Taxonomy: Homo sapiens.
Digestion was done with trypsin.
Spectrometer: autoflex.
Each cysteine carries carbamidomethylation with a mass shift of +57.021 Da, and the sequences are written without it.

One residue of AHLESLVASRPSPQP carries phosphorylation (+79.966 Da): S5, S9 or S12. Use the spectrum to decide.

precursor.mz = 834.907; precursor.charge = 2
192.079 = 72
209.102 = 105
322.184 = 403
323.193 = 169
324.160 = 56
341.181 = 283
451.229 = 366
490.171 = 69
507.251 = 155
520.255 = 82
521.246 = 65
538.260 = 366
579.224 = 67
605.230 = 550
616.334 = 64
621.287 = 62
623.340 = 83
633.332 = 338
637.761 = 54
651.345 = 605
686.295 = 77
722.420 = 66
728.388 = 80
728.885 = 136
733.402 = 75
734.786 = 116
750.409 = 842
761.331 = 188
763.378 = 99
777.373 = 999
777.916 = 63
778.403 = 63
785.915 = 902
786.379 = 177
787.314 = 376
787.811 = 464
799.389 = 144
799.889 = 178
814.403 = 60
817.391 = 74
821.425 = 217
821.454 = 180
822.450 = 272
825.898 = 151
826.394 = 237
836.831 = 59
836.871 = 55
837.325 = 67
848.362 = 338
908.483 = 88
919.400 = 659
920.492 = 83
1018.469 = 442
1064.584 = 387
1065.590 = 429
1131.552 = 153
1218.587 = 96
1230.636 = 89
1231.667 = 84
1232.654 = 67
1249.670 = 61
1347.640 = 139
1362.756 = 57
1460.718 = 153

Assigned site S12: AHLESLVASRPS(ph)PQP. y5+ at 605.230, y6+ at 761.331 and b10+ at 1064.584 can be explained by S12 but not by S9. Ion(s) y5+ at 605.230, b6+ at 651.345 and y8+ at 919.400: match for S12, no match for S5.

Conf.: 99%
Annotated peaks: 209.102 b2+, 322.184 b3+, 324.160 y3-NH3+, 341.181 y3+, 451.229 b4+, 490.171 y4-H2O+, 507.251 y5-H3PO4+, 520.255 b5-H2O+, 538.260 b5+, 605.230 y5+, 633.332 b6-H2O+, 651.345 b6+, 722.420 a7+, 728.388 b14-H3PO4++, 728.885 b14-H3PO4++ 13C, 750.409 b7+, 761.331 y6+, 777.373 b14++, 785.915 p-H3PO4++, 799.389 y14++, 799.889 y14++ 13C, 821.425 y8-H3PO4+, 821.454 b8+, 825.898 p-H2O++, 826.394 p-NH3++, 848.362 y7+, 908.483 b9+, 919.400 y8+, 920.492 y9-H3PO4+, 1018.469 y9+, 1064.584 b10+, 1065.590 b10+ 13C, 1131.552 y10+, 1218.587 y11+, 1347.640 y12+, 1460.718 y13+